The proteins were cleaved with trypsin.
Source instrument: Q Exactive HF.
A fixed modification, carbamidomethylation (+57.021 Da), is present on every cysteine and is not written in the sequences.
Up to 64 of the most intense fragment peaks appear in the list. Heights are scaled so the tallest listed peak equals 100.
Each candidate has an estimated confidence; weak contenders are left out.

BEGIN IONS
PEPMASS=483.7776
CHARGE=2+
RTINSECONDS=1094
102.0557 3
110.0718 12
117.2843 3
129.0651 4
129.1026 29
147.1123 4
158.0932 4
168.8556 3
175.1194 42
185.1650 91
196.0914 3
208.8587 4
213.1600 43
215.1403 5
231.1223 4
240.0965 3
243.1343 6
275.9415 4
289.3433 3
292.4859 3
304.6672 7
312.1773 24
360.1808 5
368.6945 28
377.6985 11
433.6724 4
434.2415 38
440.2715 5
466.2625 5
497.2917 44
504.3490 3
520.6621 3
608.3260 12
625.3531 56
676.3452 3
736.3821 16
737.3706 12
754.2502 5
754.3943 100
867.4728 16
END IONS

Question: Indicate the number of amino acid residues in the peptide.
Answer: Its length is 8 residues.

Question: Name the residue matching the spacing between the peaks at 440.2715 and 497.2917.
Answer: Subtraction gives 57.0202, which matches the residue mass of glycine (G) (57.0215).

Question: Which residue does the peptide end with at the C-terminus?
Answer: Arginine [R].

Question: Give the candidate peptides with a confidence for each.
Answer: VLEQGKHR
How sure: firm, 99%

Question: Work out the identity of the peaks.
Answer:
imm(E) 102.0557
imm(H) 110.0718
y1-NH3 158.0932
y1 175.1194
a2 185.1650
b2 213.1600
int. LE-CO 215.1403
int. LE 243.1343
y5-NH3²⁺ 304.6672
y2 312.1773
y6-H2O²⁺ 368.6945
y6²⁺ 377.6985
y7²⁺ 434.2415
y3 440.2715
y4 497.2917
y5-NH3 608.3260
y5 625.3531
y6-H2O 736.3821
y6-NH3 737.3706
y6 754.3943
y7 867.4728

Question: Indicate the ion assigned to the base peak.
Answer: m/z 754.3943 corresponds to y6, i.e. the last 6 residues (EQGKHR), charge 1+.

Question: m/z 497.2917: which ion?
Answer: m/z 497.2917: y4, the last 4 residues (GKHR), charge 1+.